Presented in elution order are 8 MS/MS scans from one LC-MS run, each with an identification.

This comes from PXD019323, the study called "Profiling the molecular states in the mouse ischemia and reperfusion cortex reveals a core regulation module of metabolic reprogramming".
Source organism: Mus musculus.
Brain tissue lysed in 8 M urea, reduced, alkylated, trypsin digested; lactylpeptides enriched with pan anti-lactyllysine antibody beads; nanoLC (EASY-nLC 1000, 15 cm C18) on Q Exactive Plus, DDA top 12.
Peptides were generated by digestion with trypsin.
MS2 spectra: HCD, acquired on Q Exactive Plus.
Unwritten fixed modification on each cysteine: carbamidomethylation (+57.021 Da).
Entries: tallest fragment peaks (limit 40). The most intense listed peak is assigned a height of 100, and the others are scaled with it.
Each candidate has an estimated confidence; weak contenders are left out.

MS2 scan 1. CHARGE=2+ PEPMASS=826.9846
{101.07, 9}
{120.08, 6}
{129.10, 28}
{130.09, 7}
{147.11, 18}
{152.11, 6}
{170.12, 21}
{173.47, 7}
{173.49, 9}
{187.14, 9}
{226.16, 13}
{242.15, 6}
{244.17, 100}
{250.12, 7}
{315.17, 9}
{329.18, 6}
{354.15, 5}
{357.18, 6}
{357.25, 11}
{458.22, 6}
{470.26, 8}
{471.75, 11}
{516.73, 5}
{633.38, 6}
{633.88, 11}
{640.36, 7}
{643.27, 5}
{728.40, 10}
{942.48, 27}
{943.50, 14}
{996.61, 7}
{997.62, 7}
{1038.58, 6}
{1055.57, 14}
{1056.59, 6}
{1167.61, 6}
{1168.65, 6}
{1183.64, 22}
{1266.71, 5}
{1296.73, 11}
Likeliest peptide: KADQK[hydroxyisobutyryl]AVDLQILPK
Certainty: 0.90
Modifications: hydroxyisobutyrylation on K5 | Mass error: +2.3 ppm | Backbone bonds with an ion: 9 of 13
Fragment annotation:
{101.07, 9} (imm Q)
{120.08, 6} (?)
{129.10, 28} (y1-H2O)
{130.09, 7} (y1-NH3)
{147.11, 18} (y1)
{152.11, 6} (?)
{170.12, 21} (?)
{173.47, 7} (?)
{173.49, 9} (?)
{187.14, 9} (?)
{226.16, 13} (y2-H2O)
{242.15, 6} (LQ internal)
{244.17, 100} (y2)
{250.12, 7} (?)
{315.17, 9} (b3)
{329.18, 6} (?)
{354.15, 5} (?)
{357.18, 6} (DLQ internal)
{357.25, 11} (y3)
{458.22, 6} (DQK[hydroxyisobutyryl] internal)
{470.26, 8} (DLQI internal)
{471.75, 11} (b8²⁺)
{516.73, 5} (?)
{633.38, 6} (?)
{633.88, 11} (?)
{640.36, 7} (b11-NH3²⁺)
{643.27, 5} (?)
{728.40, 10} (b6)
{942.48, 27} (b8)
{943.50, 14} (?)
{996.61, 7} (y9)
{997.62, 7} (?)
{1038.58, 6} (?)
{1055.57, 14} (b9)
{1056.59, 6} (?)
{1167.61, 6} (?)
{1168.65, 6} (?)
{1183.64, 22} (b10)
{1266.71, 5} (?)
{1296.73, 11} (b11)

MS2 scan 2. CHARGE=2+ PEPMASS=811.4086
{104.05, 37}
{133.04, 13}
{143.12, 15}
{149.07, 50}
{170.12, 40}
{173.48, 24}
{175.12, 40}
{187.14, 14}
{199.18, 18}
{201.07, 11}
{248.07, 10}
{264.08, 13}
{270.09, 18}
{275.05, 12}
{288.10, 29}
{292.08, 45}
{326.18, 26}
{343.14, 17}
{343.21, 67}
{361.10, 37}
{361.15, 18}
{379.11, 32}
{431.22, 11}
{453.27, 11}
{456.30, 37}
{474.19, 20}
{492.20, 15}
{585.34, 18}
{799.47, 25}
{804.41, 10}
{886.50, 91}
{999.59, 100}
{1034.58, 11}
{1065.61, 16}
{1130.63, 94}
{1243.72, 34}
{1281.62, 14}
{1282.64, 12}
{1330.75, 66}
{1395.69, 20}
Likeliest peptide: MCSLMLSK[hydroxyisobutyryl]ELPAR
Certainty: 0.90
Modifications: hydroxyisobutyrylation on K8 | Mass error: -0.7 ppm | Backbone bonds with an ion: 10 of 12
Fragment annotation:
{104.05, 37} (imm M)
{133.04, 13} (imm C(cam))
{143.12, 15} (?)
{149.07, 50} (?)
{170.12, 40} (?)
{173.48, 24} (?)
{175.12, 40} (y1)
{187.14, 14} (?)
{199.18, 18} (?)
{201.07, 11} (?)
{248.07, 10} (CS internal)
{264.08, 13} (a2)
{270.09, 18} (?)
{275.05, 12} (?)
{288.10, 29} (?)
{292.08, 45} (b2)
{326.18, 26} (y3-NH3)
{343.14, 17} (CSL-H2O internal)
{343.21, 67} (y3)
{361.10, 37} (b3-H2O)
{361.15, 18} (CSL internal)
{379.11, 32} (b3)
{431.22, 11} (SK[hydroxyisobutyryl]E internal)
{453.27, 11} (?)
{456.30, 37} (y4)
{474.19, 20} (b4-H2O)
{492.20, 15} (b4)
{585.34, 18} (y5)
{799.47, 25} (y6)
{804.41, 10} (?)
{886.50, 91} (y7)
{999.59, 100} (y8)
{1034.58, 11} (?)
{1065.61, 16} (?)
{1130.63, 94} (y9)
{1243.72, 34} (y10)
{1281.62, 14} (?)
{1282.64, 12} (?)
{1330.75, 66} (y11)
{1395.69, 20} (?)

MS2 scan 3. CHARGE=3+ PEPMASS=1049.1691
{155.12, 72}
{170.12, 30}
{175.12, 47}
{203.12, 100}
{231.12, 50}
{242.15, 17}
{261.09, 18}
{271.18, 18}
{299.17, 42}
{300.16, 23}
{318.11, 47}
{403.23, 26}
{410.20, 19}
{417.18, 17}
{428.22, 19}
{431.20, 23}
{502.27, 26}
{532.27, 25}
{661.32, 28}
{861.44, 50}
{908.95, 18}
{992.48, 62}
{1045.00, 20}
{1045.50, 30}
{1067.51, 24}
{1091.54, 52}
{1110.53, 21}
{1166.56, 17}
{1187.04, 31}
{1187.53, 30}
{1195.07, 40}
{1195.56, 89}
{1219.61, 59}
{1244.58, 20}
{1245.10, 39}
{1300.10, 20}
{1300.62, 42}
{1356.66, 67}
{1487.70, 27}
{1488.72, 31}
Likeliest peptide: VMEGLQVGNECLNK[hydroxyisobutyryl]MHQVMSIEEVER
Certainty: 0.85
Also possible: something else (prob. 0.15)
Modifications: hydroxyisobutyrylation on K14 | Mass error: +4.5 ppm | Backbone bonds with an ion: 16 of 25
Fragment annotation:
{155.12, 72} (?)
{170.12, 30} (?)
{175.12, 47} (y1)
{203.12, 100} (a2)
{231.12, 50} (b2)
{242.15, 17} (LQ internal)
{261.09, 18} (ME internal)
{271.18, 18} (?)
{299.17, 42} (GLQ internal)
{300.16, 23} (EGL internal)
{318.11, 47} (MEG internal)
{403.23, 26} (y3)
{410.20, 19} (?)
{417.18, 17} (b4)
{428.22, 19} (EGLQ internal)
{431.20, 23} (MEGL internal)
{502.27, 26} (?)
{532.27, 25} (y4)
{661.32, 28} (y5)
{861.44, 50} (y7)
{908.95, 18} (?)
{992.48, 62} (y8)
{1045.00, 20} (y16²⁺)
{1045.50, 30} (y16²⁺ M+1)
{1067.51, 24} (?)
{1091.54, 52} (y9)
{1110.53, 21} (?)
{1166.56, 17} (y18²⁺)
{1187.04, 31} (?)
{1187.53, 30} (?)
{1195.07, 40} (y19²⁺)
{1195.56, 89} (?)
{1219.61, 59} (y10)
{1244.58, 20} (y20²⁺)
{1245.10, 39} (?)
{1300.10, 20} (y21-NH3²⁺)
{1300.62, 42} (?)
{1356.66, 67} (y11)
{1487.70, 27} (y12)
{1488.72, 31} (?)

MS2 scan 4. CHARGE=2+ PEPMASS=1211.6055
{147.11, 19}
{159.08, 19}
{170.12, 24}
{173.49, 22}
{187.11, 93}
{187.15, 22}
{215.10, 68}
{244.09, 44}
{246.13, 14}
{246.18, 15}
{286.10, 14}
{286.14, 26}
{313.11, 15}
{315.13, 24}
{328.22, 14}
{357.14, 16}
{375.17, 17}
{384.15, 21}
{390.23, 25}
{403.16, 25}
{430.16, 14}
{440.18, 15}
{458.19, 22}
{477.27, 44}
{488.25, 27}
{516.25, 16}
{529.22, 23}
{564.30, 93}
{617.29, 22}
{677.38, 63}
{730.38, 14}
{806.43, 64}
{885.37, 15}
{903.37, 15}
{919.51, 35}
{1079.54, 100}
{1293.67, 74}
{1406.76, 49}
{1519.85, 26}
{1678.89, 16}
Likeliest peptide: DVAGDASESALLK[hydroxyisobutyryl]CIELSSGSVK
Certainty: 0.90
Modifications: hydroxyisobutyrylation on K13 | Mass error: +0.8 ppm | Backbone bonds with an ion: 16 of 22
Fragment annotation:
{147.11, 19} (y1)
{159.08, 19} (AS internal)
{170.12, 24} (?)
{173.49, 22} (?)
{187.11, 93} (a2)
{187.15, 22} (?)
{215.10, 68} (b2)
{244.09, 44} (AGD internal)
{246.13, 14} (?)
{246.18, 15} (y2)
{286.10, 14} (?)
{286.14, 26} (b3)
{313.11, 15} (?)
{315.13, 24} (AGDA internal)
{328.22, 14} (LK[hydroxyisobutyryl] internal)
{357.14, 16} (?)
{375.17, 17} (K[hydroxyisobutyryl]C internal)
{384.15, 21} (?)
{390.23, 25} (y4)
{403.16, 25} (CIE internal)
{430.16, 14} (?)
{440.18, 15} (b5-H2O)
{458.19, 22} (b5)
{477.27, 44} (y5)
{488.25, 27} (LK[hydroxyisobutyryl]C internal)
{516.25, 16} (CIEL internal)
{529.22, 23} (b6)
{564.30, 93} (y6)
{617.29, 22} (K[hydroxyisobutyryl]CIE internal)
{677.38, 63} (y7)
{730.38, 14} (?)
{806.43, 64} (y8)
{885.37, 15} (b10-H2O)
{903.37, 15} (b10)
{919.51, 35} (y9)
{1079.54, 100} (y10)
{1293.67, 74} (y11)
{1406.76, 49} (y12)
{1519.85, 26} (y13)
{1678.89, 16} (?)

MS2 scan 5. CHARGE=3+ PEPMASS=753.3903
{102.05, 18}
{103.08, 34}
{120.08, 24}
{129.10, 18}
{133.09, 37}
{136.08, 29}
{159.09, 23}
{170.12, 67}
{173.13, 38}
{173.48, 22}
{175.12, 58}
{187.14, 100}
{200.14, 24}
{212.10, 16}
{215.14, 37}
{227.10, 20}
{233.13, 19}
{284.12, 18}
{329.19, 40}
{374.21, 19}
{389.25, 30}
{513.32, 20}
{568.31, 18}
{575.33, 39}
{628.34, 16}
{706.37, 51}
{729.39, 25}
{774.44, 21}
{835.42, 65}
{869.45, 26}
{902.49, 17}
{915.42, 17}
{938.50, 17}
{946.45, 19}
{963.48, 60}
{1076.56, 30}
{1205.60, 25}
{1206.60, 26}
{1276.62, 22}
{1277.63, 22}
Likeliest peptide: TLGTAAAGPELAELQEMWK[hydroxyisobutyryl]R
Certainty: 0.90
Modifications: hydroxyisobutyrylation on K19 | Mass error: +3.5 ppm | Backbone bonds with an ion: 11 of 19
Fragment annotation:
{102.05, 18} (imm E)
{103.08, 34} (?)
{120.08, 24} (?)
{129.10, 18} (?)
{133.09, 37} (?)
{136.08, 29} (?)
{159.09, 23} (imm W)
{170.12, 67} (?)
{173.13, 38} (?)
{173.48, 22} (?)
{175.12, 58} (y1)
{187.14, 100} (a2)
{200.14, 24} (?)
{212.10, 16} (?)
{215.14, 37} (b2)
{227.10, 20} (PE internal)
{233.13, 19} (?)
{284.12, 18} (GPE internal)
{329.19, 40} (?)
{374.21, 19} (?)
{389.25, 30} (y2)
{513.32, 20} (?)
{568.31, 18} (b7-H2O)
{575.33, 39} (y3)
{628.34, 16} (?)
{706.37, 51} (y4)
{729.39, 25} (?)
{774.44, 21} (?)
{835.42, 65} (y5)
{869.45, 26} (b10)
{902.49, 17} (?)
{915.42, 17} (?)
{938.50, 17} (?)
{946.45, 19} (y6-NH3)
{963.48, 60} (y6)
{1076.56, 30} (y7)
{1205.60, 25} (y8)
{1206.60, 26} (y8 M+1)
{1276.62, 22} (y9)
{1277.63, 22} (y9 M+1)

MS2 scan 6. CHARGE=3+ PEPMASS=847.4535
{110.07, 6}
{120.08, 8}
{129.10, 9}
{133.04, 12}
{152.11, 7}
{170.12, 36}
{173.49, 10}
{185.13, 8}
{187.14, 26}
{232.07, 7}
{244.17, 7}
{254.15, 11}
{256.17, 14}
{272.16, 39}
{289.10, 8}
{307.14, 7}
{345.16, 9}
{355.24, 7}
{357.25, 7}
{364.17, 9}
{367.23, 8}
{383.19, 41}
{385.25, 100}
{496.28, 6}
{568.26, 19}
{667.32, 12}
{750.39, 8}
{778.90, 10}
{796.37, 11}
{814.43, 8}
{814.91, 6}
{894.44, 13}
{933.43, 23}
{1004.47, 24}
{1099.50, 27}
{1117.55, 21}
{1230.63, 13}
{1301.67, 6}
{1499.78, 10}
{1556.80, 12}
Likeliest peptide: K[hydroxyisobutyryl]GLIAAICAGPTALLAHEVGFGCK
Certainty: 0.90
Modifications: hydroxyisobutyrylation on K1 | Mass error: +3.8 ppm | Backbone bonds with an ion: 16 of 23
Fragment annotation:
{110.07, 6} (imm H)
{120.08, 8} (imm F)
{129.10, 9} (y1-H2O)
{133.04, 12} (imm C(cam))
{152.11, 7} (?)
{170.12, 36} (?)
{173.49, 10} (?)
{185.13, 8} (IA internal)
{187.14, 26} (a1)
{232.07, 7} (CA internal)
{244.17, 7} (a2)
{254.15, 11} (b2-H2O)
{256.17, 14} (IAA internal)
{272.16, 39} (b2)
{289.10, 8} (CAG internal)
{307.14, 7} (y2)
{345.16, 9} (AIC internal)
{355.24, 7} (GLIA internal)
{357.25, 7} (a3)
{364.17, 9} (y3)
{367.23, 8} (b3-H2O)
{383.19, 41} (?)
{385.25, 100} (b3)
{496.28, 6} (?)
{568.26, 19} (y5)
{667.32, 12} (y6)
{750.39, 8} (y14²⁺)
{778.90, 10} (y15²⁺)
{796.37, 11} (y7)
{814.43, 8} (y16²⁺)
{814.91, 6} (?)
{894.44, 13} (y17²⁺)
{933.43, 23} (y8)
{1004.47, 24} (y9)
{1099.50, 27} (?)
{1117.55, 21} (y10)
{1230.63, 13} (y11)
{1301.67, 6} (y12)
{1499.78, 10} (y14)
{1556.80, 12} (y15)

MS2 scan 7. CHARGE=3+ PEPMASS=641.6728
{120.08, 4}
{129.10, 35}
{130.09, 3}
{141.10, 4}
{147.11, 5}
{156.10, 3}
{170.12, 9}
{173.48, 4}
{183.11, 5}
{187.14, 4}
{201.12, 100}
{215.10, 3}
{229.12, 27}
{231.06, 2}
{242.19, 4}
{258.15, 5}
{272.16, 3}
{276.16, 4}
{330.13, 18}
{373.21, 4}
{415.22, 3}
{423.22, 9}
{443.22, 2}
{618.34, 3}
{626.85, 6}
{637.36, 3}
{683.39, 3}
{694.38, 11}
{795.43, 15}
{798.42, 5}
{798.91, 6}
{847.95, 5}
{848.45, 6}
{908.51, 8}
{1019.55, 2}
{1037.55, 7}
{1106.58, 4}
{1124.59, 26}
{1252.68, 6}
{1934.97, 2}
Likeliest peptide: DLVDDLKSELTGK[hydroxyisobutyryl]FEK
Certainty: 0.90
Modifications: hydroxyisobutyrylation on K13 | Mass error: +4.2 ppm | Backbone bonds with an ion: 14 of 15
Fragment annotation:
{120.08, 4} (imm F)
{129.10, 35} (y1-H2O)
{130.09, 3} (y1-NH3)
{141.10, 4} (?)
{147.11, 5} (y1)
{156.10, 3} (?)
{170.12, 9} (?)
{173.48, 4} (?)
{183.11, 5} (?)
{187.14, 4} (?)
{201.12, 100} (a2)
{215.10, 3} (VD internal)
{229.12, 27} (b2)
{231.06, 2} (DD internal)
{242.19, 4} (LK internal)
{258.15, 5} (y2-H2O)
{272.16, 3} (GK[hydroxyisobutyryl] internal)
{276.16, 4} (y2)
{330.13, 18} (VDD internal)
{373.21, 4} (TGK[hydroxyisobutyryl] internal)
{415.22, 3} (a4)
{423.22, 9} (y3)
{443.22, 2} (b4)
{618.34, 3} (?)
{626.85, 6} (y10²⁺)
{637.36, 3} (y4)
{683.39, 3} (y11²⁺)
{694.38, 11} (y5)
{795.43, 15} (y6)
{798.42, 5} (y13²⁺)
{798.91, 6} (?)
{847.95, 5} (y14²⁺)
{848.45, 6} (y14²⁺ M+1)
{908.51, 8} (y7)
{1019.55, 2} (y8-H2O)
{1037.55, 7} (y8)
{1106.58, 4} (y9-H2O)
{1124.59, 26} (y9)
{1252.68, 6} (y10)
{1934.97, 2} (?)

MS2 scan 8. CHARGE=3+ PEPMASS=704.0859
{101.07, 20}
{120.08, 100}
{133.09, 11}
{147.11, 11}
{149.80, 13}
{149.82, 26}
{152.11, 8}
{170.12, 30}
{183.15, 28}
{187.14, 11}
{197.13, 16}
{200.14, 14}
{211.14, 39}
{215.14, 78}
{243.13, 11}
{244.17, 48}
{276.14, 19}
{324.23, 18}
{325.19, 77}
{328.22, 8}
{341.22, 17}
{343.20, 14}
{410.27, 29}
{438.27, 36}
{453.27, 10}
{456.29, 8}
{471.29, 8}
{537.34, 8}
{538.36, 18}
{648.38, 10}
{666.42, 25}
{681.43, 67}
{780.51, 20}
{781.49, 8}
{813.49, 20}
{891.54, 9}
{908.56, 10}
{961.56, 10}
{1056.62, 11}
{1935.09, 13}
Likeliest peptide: EIPLLK[hydroxyisobutyryl]QFFQVPLNIPK
Certainty: 0.85
Also possible: something else (prob. 0.15)
Modifications: hydroxyisobutyrylation on K6 | Mass error: +5.7 ppm | Backbone bonds with an ion: 8 of 16
Fragment annotation:
{101.07, 20} (imm Q)
{120.08, 100} (imm F)
{133.09, 11} (?)
{147.11, 11} (y1)
{149.80, 13} (?)
{149.82, 26} (?)
{152.11, 8} (?)
{170.12, 30} (?)
{183.15, 28} (IP-CO internal)
{187.14, 11} (?)
{197.13, 16} (VP internal)
{200.14, 14} (?)
{211.14, 39} (IP internal)
{215.14, 78} (a2)
{243.13, 11} (b2)
{244.17, 48} (y2)
{276.14, 19} (QF internal)
{324.23, 18} (IPL internal)
{325.19, 77} (QVP internal)
{328.22, 8} (LK[hydroxyisobutyryl] internal)
{341.22, 17} (y6²⁺)
{343.20, 14} (K[hydroxyisobutyryl]Q internal)
{410.27, 29} (?)
{438.27, 36} (QVPL internal)
{453.27, 10} (b4)
{456.29, 8} (?)
{471.29, 8} (y4)
{537.34, 8} (?)
{538.36, 18} (PLLK[hydroxyisobutyryl] internal)
{648.38, 10} (?)
{666.42, 25} (PLLK[hydroxyisobutyryl]Q internal)
{681.43, 67} (y6)
{780.51, 20} (y7)
{781.49, 8} (?)
{813.49, 20} (PLLK[hydroxyisobutyryl]QF internal)
{891.54, 9} (y8-NH3)
{908.56, 10} (b7)
{961.56, 10} (?)
{1056.62, 11} (?)
{1935.09, 13} (?)